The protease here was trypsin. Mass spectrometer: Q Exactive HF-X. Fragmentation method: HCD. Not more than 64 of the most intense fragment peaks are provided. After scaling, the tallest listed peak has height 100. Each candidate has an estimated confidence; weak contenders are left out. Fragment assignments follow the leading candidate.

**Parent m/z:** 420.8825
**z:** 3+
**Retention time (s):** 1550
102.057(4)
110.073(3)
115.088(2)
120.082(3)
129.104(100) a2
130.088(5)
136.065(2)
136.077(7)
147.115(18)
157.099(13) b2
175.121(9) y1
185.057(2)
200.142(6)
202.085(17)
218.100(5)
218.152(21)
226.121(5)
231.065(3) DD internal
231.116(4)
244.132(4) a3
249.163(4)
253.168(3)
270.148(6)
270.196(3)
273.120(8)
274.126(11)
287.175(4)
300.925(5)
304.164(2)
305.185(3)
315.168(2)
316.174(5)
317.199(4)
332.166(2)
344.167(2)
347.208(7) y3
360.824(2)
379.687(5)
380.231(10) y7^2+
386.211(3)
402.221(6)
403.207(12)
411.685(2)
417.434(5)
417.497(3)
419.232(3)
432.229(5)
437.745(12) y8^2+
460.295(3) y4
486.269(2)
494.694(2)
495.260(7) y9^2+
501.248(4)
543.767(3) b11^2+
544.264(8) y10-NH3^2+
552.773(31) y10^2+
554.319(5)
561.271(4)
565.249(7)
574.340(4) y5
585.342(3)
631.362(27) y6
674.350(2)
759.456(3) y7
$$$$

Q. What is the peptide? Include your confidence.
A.
#1 GVDDDKGNLTAR	99%